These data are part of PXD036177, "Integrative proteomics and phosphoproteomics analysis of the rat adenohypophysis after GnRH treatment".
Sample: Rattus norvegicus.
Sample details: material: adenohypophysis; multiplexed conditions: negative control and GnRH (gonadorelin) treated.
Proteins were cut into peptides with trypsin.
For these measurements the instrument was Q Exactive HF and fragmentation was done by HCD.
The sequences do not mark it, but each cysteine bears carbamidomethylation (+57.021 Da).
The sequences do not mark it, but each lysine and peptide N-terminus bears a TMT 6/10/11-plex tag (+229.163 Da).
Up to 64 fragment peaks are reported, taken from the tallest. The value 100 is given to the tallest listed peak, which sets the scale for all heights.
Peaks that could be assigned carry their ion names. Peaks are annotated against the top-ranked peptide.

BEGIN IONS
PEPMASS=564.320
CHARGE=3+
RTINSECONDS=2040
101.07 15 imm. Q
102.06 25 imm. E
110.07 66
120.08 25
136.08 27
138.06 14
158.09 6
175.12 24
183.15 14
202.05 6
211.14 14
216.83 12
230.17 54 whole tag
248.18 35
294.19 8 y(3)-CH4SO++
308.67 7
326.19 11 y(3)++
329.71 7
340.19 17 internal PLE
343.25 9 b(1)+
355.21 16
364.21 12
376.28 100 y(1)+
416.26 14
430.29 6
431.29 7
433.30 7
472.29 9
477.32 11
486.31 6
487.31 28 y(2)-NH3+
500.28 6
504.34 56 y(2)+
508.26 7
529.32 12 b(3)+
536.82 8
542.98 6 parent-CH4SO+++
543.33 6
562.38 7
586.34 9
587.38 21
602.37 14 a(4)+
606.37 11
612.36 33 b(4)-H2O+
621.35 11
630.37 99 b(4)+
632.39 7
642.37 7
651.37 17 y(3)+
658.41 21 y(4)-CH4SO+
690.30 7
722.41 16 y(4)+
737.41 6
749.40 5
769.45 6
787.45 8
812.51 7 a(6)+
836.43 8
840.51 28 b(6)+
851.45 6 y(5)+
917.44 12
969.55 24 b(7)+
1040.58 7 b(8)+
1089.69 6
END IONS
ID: IEGTPLEAM[Oxidation]QK (99%)
Modified residues: oxidation on M9
Order taken from the database: E2-G3, P5-L6